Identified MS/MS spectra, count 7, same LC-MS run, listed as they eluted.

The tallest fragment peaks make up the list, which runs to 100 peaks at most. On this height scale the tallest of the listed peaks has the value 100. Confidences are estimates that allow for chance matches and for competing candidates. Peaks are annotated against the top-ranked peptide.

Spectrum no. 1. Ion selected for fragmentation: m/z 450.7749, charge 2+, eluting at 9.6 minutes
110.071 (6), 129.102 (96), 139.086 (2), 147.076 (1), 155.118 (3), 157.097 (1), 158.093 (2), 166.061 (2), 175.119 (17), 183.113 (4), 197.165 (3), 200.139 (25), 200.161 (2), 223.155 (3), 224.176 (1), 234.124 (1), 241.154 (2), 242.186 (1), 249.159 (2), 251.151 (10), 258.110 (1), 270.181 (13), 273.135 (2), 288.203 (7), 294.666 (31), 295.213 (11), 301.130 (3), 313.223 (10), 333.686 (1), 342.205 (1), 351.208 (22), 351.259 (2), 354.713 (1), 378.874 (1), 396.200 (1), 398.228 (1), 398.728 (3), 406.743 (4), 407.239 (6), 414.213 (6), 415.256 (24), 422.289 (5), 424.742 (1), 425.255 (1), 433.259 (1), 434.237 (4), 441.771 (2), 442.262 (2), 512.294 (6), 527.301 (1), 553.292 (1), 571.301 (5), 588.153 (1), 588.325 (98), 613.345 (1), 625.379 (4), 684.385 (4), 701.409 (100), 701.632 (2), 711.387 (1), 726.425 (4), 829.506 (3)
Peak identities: 175.119 = y1+ +R, 288.203 = y2+ +L, 588.325 = y4+ +HY, 294.666 = y4++, 701.409 = y5+ +L, 351.208 = y5++, 829.506 = y6+ +K, 415.256 = y6++, 200.139 = b2+ +AK, 313.223 = b3+ +L, 613.345 = b5+ +HY, 726.425 = b6+ +L, 158.093 = y1-NH3+, 434.237 = y3-NH3+, 571.301 = y4-NH3+, 684.385 = y5-NH3+, 406.743 = y6-NH3++, 183.113 = b2-NH3+, 295.213 = b3-H2O+, 433.259 = b4-NH3+, 354.713 = b6-H2O++, 441.771 = precursor-H2O++, 442.262 = precursor-NH3++, 223.155 = LH-CO internal, 242.186 = KL internal, 251.151 = LH internal, 273.135 = HY-CO internal, 301.130 = HY internal, 414.213 = LHY internal, 110.071 = immonium H
Interpretation: AKLHYLR
Assignment confidence: 99%

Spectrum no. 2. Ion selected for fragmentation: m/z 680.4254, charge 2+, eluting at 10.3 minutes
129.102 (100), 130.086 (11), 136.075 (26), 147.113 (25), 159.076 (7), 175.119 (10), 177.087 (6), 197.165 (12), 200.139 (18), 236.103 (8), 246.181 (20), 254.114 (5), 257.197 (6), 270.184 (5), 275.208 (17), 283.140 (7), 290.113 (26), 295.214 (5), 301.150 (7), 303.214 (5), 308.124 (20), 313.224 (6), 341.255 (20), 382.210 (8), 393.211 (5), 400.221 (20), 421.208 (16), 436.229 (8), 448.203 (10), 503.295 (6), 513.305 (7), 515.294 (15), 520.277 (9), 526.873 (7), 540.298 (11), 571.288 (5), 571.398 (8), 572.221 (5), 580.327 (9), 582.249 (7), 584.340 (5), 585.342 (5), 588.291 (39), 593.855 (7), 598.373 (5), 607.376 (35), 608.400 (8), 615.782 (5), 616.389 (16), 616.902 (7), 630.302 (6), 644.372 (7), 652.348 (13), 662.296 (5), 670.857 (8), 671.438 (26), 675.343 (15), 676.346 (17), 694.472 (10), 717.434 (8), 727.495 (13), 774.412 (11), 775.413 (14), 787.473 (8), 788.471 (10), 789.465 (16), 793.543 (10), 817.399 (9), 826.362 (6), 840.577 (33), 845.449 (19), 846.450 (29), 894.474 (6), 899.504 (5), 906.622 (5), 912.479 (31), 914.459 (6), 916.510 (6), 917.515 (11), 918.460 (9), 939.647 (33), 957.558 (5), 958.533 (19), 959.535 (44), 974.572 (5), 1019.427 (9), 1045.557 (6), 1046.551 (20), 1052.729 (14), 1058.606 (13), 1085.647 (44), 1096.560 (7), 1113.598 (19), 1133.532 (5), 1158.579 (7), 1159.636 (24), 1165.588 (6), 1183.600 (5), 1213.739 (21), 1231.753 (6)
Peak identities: 147.113 = y1+ +K, 275.208 = y2+ +K, 571.398 = y5+ +PAK, 727.495 = y6+ +R, 840.577 = y7+ +I, 939.647 = y8+ +V, 1052.729 = y9+ +L, 526.873 = y9++, 608.400 = y10++ +Y, 308.124 = b3+ +GSY, 421.208 = b4+ +L, 520.277 = b5+ +V, 789.465 = b7+ +IR, 957.558 = b9+ +PA, 1085.647 = b10+ +K, 1213.739 = b11+ +K, 607.376 = b11++, 129.102 = y1-H2O+, 130.086 = y1-NH3+, 257.197 = y2-H2O+, 290.113 = b3-H2O+, 598.373 = b11-H2O++, 393.211 = a4+, 136.075 = immonium Y
Interpretation: GSYLVIRPAKKK
Assignment confidence: 99%
Likely interfering peptide: EVSHEPTQSGATTQPQMGR, charge 3, m/z 680.98; its peaks: 175.119 = y1+, 582.249 = b5+, 588.291 = y5+, 817.399 = y7+, 1133.532 = y11+

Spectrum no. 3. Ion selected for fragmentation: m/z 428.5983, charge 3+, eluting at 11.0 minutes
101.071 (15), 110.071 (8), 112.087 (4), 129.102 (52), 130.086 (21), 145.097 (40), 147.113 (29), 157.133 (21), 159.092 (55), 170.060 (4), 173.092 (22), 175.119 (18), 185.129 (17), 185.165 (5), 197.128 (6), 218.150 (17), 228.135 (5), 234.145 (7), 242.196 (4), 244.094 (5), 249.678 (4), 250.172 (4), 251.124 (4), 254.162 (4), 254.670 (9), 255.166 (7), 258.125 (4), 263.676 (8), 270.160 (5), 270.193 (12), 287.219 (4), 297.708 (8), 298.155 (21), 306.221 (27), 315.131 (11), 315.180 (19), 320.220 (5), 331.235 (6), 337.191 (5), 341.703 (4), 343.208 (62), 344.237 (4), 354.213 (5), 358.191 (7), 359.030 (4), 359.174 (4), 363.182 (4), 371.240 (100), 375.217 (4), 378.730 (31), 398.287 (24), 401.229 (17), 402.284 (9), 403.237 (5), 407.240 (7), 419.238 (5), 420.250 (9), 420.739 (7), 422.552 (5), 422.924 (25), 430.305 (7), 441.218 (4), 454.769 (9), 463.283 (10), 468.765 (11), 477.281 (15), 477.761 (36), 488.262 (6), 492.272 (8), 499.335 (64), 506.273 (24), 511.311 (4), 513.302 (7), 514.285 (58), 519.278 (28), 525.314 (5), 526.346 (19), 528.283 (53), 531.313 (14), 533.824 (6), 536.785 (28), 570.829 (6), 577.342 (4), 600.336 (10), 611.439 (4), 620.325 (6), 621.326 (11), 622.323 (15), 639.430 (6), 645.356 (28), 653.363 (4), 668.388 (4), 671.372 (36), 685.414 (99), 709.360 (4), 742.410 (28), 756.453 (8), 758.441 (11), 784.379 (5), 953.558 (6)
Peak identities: 147.113 = y1+ +K, 218.150 = y2+ +A, 331.235 = y3+ +L, 531.313 = y5+ +EA, 645.356 = y6+ +N, 758.441 = y7+ +I, 270.193 = b2+ +RI, 398.287 = b3+ +K, 526.346 = b4+ +Q, 263.676 = b4++, 639.430 = b5+ +I, 320.220 = b5++, 953.558 = b8+ +NEA, 477.281 = b8++, 533.824 = b9++ +L, 129.102 = y1-H2O+, 130.086 = y1-NH3+, 513.302 = y5-H2O+, 514.285 = y5-NH3+, 254.670 = b4-H2O++, 255.166 = b4-NH3++, 468.765 = b8-NH3++, 525.314 = b9-NH3++, 242.196 = a2+, 611.439 = a5+, 422.924 = precursor-NH3+++, 315.131 = NEA internal, 101.071 = immonium Q, 112.087 = immonium R-NH3
Interpretation: RIKQINEALAK
Assignment confidence: 99%
Likely interfering peptide: TAWKPVR, charge 2, m/z 429.25; its peaks: 173.092 = b2+, 175.119 = y1+, 359.174 = b3+, 371.240 = y3+, 499.335 = y4+, 685.414 = y5+, 756.453 = y6+

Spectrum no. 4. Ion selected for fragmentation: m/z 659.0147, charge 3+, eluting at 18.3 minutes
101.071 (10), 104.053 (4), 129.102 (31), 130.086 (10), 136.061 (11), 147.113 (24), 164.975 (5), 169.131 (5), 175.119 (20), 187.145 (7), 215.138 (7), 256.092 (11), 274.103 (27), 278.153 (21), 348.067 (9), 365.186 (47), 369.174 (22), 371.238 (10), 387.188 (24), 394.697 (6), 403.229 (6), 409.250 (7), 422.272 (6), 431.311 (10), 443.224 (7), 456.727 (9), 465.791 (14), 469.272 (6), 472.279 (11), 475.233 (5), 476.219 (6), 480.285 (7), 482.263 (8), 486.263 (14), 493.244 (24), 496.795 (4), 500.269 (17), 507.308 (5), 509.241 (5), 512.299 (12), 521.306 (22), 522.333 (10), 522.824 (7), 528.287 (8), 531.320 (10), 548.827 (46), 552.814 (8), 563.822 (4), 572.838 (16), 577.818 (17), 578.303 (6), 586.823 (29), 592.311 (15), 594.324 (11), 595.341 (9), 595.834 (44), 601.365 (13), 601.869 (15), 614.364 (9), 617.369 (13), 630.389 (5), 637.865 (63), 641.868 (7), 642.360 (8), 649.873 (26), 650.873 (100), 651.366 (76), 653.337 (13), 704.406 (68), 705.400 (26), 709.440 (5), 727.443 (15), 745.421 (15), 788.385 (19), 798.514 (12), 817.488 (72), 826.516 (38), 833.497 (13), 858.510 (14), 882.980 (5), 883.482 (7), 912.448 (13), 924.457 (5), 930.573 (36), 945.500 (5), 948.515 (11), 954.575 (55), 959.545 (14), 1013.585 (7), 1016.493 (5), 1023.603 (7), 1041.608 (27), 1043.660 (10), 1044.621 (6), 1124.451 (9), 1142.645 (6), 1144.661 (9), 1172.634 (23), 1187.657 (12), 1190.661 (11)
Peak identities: 175.119 = y1+ +R, 403.229 = y3+ +LD, 531.320 = y4+ +K, 630.389 = y5+ +V, 745.421 = y6+ +D, 858.510 = y7+ +L, 959.545 = y8+ +T, 480.285 = y8++, 1187.657 = y10+ +PM, 594.324 = y10++, 486.263 = b5+, 788.385 = b8+ +SSQ, 394.697 = b8++, 443.224 = b9++ +P, 1016.493 = b10+ +M, 278.153 = b6-H2O++, 653.337 = precursor-NH3+++, 101.071 = immonium Q, 104.053 = immonium M
Interpretation: KGKDGSSQPMTLDVKLDR
Assignment confidence: 90%
Likely interfering peptide: TLRDKLVQSMK, charge 2, m/z 659.88; its peaks: 147.113 = y1+, 215.138 = b2+, 365.186 = y3+, 371.238 = b3+, 493.244 = y4+, 592.311 = y5+, 614.364 = b5+, 705.400 = y6+, 727.443 = b6+, 826.516 = b7+, 948.515 = y8+, 954.575 = b8+, 1041.608 = b9+

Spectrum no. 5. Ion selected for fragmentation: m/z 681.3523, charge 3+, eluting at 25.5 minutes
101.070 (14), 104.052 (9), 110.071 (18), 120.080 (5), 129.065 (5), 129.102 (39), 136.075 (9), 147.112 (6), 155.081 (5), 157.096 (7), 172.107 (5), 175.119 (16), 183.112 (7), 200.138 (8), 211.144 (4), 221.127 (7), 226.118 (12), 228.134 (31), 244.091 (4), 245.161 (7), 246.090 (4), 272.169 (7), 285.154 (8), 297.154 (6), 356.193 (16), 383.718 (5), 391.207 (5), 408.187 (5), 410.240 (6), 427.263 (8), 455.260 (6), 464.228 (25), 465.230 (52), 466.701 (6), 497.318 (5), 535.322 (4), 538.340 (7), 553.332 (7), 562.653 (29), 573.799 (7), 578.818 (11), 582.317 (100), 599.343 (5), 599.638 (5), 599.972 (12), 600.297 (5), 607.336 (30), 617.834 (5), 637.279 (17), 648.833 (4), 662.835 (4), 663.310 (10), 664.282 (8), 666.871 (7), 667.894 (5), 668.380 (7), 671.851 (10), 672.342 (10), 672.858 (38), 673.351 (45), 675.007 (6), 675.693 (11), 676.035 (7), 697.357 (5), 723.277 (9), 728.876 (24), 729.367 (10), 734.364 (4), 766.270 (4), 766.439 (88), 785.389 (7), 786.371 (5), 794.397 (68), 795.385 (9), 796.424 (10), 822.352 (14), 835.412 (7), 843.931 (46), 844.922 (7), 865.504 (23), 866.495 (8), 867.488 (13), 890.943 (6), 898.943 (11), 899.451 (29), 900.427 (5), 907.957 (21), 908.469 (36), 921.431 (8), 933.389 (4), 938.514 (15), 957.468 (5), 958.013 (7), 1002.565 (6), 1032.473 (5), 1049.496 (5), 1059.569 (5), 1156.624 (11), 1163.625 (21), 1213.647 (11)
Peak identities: 175.119 = y1+ +R, 538.340 = y4+ +HLI, 766.439 = y6+ +PM, 383.718 = y6++, 865.504 = y7+ +V, 1002.565 = y8+ +H, 1059.569 = y9+ +G, 1156.624 = y10+ +P, 578.818 = y10++, 1213.647 = y11+ +G, 607.336 = y11++, 671.851 = y12++ +E, 728.876 = y13++ +N, 794.397 = y14++ +M, 843.931 = y15++ +V, 907.957 = y16++ +Q, 129.065 = b2+ +AG, 228.134 = b3+ +V, 356.193 = b4+ +Q, 455.260 = b5+ +V, 785.389 = y14-H2O++, 835.412 = y15-NH3++, 898.943 = y16-H2O++, 899.451 = y16-NH3++, 101.070 = a2+, 200.138 = a3+, 427.263 = a5+, 285.154 = GVQ internal, 391.207 = PGHV internal, 104.052 = immonium M, 110.071 = immonium H
Interpretation: AGVQVMNEGPGHVPMHLIR
Assignment confidence: 99%

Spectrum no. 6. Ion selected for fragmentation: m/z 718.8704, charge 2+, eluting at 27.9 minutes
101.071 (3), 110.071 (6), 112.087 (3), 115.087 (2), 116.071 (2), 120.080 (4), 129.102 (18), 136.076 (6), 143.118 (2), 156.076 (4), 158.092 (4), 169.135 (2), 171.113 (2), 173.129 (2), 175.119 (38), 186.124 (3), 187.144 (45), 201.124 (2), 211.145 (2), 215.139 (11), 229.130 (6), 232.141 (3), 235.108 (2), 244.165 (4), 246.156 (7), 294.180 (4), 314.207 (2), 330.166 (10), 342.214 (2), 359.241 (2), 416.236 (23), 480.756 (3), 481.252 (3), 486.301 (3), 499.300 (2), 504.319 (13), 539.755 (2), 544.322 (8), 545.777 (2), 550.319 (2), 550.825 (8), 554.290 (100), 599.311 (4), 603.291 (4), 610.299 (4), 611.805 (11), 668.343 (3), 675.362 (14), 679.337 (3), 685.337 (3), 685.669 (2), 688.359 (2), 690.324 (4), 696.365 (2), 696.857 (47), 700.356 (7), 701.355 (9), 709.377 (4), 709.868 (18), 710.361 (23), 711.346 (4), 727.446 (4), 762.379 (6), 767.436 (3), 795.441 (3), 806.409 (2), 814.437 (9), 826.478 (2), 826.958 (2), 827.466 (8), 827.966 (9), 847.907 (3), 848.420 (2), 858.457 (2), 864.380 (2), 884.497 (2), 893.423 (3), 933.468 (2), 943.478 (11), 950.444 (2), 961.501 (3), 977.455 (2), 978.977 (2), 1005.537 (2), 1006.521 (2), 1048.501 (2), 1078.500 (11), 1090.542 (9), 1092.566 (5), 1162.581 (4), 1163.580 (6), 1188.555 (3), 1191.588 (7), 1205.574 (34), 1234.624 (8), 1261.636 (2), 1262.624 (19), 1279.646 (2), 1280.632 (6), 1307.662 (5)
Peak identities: 175.119 = y1+ +R, 246.156 = y2+ +A, 359.241 = y3+ +I, 544.322 = y5+ +GQ, 675.362 = y6+ +M, 416.236 = y7++ +R, 480.756 = y8++ +E, 554.290 = y9++ +F, 611.805 = y10++ +D, 668.343 = y11++ +I, 215.139 = b2+ +TI, 330.166 = b3+ +D, 762.379 = b6+ +FER, 893.423 = b7+ +M, 950.444 = b8+ +G, 1078.500 = b9+ +Q, 539.755 = b9++, 1191.588 = b10+ +I, 1262.624 = b11+ +A, 158.092 = y1-NH3+, 229.130 = y2-NH3+, 342.214 = y3-NH3+, 814.437 = y7-NH3+, 943.478 = y8-NH3+, 1090.542 = y9-NH3+, 545.777 = y9-NH3++, 1205.574 = y10-NH3+, 603.291 = y10-NH3++, 187.144 = a2+, 1234.624 = a11+, 709.868 = precursor-H2O++, 710.361 = precursor-NH3++, 101.071 = immonium Q, 112.087 = immonium R-NH3, 120.080 = immonium F
Interpretation: TIDFERMGQIAR
Assignment confidence: 99%

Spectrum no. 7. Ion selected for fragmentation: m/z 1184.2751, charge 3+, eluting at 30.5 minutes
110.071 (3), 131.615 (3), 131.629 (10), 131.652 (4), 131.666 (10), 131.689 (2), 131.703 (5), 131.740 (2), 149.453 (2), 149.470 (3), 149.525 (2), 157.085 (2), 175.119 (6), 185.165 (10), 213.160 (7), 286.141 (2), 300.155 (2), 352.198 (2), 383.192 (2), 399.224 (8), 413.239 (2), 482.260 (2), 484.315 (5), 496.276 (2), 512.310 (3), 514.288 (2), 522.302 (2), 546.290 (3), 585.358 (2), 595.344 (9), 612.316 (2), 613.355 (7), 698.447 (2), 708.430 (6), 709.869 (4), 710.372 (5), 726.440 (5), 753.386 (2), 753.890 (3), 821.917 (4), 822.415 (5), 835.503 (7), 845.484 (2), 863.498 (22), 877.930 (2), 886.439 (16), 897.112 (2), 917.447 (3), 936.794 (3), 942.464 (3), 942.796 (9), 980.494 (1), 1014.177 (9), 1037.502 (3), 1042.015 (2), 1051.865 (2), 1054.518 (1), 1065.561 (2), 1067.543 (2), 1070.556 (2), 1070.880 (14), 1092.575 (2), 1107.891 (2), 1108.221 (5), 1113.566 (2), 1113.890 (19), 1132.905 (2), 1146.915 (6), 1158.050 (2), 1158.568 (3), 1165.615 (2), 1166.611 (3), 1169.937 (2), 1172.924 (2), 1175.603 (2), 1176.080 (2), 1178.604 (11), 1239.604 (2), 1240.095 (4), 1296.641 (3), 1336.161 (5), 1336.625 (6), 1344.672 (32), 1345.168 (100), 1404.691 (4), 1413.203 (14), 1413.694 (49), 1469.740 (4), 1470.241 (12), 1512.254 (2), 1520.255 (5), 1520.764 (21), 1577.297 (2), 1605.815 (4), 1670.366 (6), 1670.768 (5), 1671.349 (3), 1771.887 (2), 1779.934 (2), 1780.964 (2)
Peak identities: 175.119 = y1+ +R, 546.290 = y9++, 709.869 = y12++ +PVM, 753.386 = y13++ +S, 821.917 = y14++ +H, 1771.887 = y15+ +E, 886.439 = y15++, 1158.050 = y19++, 1239.604 = y20++ +Y, 1344.672 = y22++ +PI, 1413.203 = y23++ +H, 1469.740 = y24++ +L, 1520.255 = y25++ +T, 213.160 = b2+ +LV, 399.224 = b4+ +EG, 512.310 = b5+ +I, 613.355 = b6+ +T, 726.440 = b7+ +L, 863.498 = b8+ +H, 1779.934 = b15+, 877.930 = y15-NH3++, 1336.161 = y22-NH3++, 1404.691 = y23-NH3++, 595.344 = b6-H2O+, 708.430 = b7-H2O+, 845.484 = b8-H2O+, 1520.764 = b27-NH3++, 185.165 = a2+, 484.315 = a5+, 585.358 = a6+, 698.447 = a7+, 835.503 = a8+, 1178.604 = precursor-NH3+++, 286.141 = VEG internal, 300.155 = EGI internal, 352.198 = TLH internal, 110.071 = immonium H, 710.372 = y12++ isotope, 753.890 = y13++ isotope, 822.415 = y14++ isotope, 1240.095 = y20++ isotope, 1345.168 = y22++ isotope, 1470.241 = y24++ isotope
Interpretation: LVEGITLHPIYNKWDEHSPVMPAGQFPYRR
Assignment confidence: 85%

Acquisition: Biological source: Akkermansia muciniphila ATCC BAA-835. Digestion was done with trypsin. Instrument and fragmentation method: Orbitrap Exploris 480, HCD.